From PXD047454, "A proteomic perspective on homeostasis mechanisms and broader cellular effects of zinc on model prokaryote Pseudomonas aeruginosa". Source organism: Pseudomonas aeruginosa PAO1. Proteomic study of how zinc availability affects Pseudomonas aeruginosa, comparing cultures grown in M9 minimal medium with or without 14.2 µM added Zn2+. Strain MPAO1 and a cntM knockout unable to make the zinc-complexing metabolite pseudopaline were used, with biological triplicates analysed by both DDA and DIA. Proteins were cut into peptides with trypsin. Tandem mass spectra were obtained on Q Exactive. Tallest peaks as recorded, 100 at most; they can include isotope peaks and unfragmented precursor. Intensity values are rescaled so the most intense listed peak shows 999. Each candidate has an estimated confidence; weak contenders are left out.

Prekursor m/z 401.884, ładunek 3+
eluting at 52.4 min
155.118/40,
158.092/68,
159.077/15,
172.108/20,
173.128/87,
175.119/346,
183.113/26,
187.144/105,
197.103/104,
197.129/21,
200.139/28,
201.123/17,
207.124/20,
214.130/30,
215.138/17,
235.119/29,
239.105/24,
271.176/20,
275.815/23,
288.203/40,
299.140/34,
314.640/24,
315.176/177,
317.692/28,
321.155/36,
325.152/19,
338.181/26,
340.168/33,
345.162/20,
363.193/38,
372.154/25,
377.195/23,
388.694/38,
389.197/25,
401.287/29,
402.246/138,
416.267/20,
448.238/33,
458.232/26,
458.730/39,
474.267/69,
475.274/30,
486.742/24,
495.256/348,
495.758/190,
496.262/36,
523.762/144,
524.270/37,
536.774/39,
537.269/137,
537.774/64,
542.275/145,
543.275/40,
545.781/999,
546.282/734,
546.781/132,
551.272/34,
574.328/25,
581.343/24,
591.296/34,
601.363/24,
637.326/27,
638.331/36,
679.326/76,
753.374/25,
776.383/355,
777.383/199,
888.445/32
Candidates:
* LTGRPHGFYR: high, 99%
Matched intensity: 76%; Bond coverage: 7 of 9; Order taken from the database: G3-R4, G7-F8
Marked peaks: 158.092: y1-NH3 | 159.077: internal TG | 175.119: y1 | 187.144: a2 | 197.129: b2-H2O | 207.124: internal PH-CO | 214.130: internal GR | 215.138: b2 | 235.119: internal PH | 315.176: internal TGR | 321.155: y2-NH3 | 338.181: y2 | 340.168: y5(2+) | 388.694: y6(2+) | 389.197: y6(2+) 13C | 448.238: internal GRPH | 458.232: y7-NH3(2+) | 486.742: y8-NH3(2+) | 495.256: y8(2+) | 495.758: y8(2+) 13C | 496.262: y8(2+) 13C2 | 536.774: y9-H2O(2+) | 537.269: y9-NH3(2+) | 537.774: y9-NH3(2+) 13C | 542.275: y4 | 543.275: y4 13C | 545.781: y9(2+) | 546.282: y9(2+) 13C | 546.781: y9(2+) 13C2 | 679.326: y5 | 776.383: y6 | 777.383: y6 13C